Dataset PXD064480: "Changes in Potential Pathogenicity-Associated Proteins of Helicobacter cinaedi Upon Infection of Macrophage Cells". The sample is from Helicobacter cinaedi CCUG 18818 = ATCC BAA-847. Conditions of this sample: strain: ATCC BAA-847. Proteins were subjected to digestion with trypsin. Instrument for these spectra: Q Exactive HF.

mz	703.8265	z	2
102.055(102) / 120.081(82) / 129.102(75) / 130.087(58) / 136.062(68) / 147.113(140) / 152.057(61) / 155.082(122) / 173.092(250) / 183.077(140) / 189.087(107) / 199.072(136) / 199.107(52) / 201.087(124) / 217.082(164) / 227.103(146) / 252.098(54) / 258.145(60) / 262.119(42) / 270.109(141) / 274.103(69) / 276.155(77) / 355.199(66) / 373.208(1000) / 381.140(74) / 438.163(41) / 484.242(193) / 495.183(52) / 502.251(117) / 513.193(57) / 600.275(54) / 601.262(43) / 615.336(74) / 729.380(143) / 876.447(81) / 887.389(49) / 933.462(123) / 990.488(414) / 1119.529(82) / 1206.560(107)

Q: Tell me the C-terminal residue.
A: Lysine, symbol K.

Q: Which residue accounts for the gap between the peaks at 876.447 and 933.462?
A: The difference is 57.015, which corresponds to glycine (G), residue mass 57.021.

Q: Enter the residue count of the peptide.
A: Length: 13 residues.

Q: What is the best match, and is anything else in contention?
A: EASEGGFNLEPEK (confidence 99%)

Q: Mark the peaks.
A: y(1)+ at 147.113, y(2)+ at 276.155, y(3)+ at 373.208, y(4)+ at 502.251, y(5)+ at 615.336, y(6)+ at 729.380, y(7)+ at 876.447, y(8)+ at 933.462, y(9)+ at 990.488, y(10)+ at 1119.529, y(11)+ at 1206.560, b(2)+ at 201.087, y(1)-H2O+ at 129.102, y(1)-NH3+ at 130.087, y(2)-H2O+ at 258.145, y(3)-H2O+ at 355.199, y(4)-H2O+ at 484.242, b(2)-H2O+ at 183.077, b(3)-H2O+ at 270.109, b(6)-H2O+ at 513.193, b(9)-H2O+ at 887.389, a(1)+ at 102.055, a(2)+ at 173.092, internal SE-CO at 189.087, internal SE-H2O at 199.072, internal EP-CO at 199.107, internal SE at 217.082, internal EP at 227.103, internal FN at 262.119, internal SEG at 274.103, imm F at 120.081

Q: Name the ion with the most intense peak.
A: m/z 373.208 corresponds to y(3)+, i.e. the last 3 residues (PEK), charge 1+.

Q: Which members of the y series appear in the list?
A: y1, y2, y3, y4, y5, y6, y7, y8, y9, y10 and y11.

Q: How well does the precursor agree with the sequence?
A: The calculated m/z equals 703.8253; accordingly, the error equals +1.6 ppm.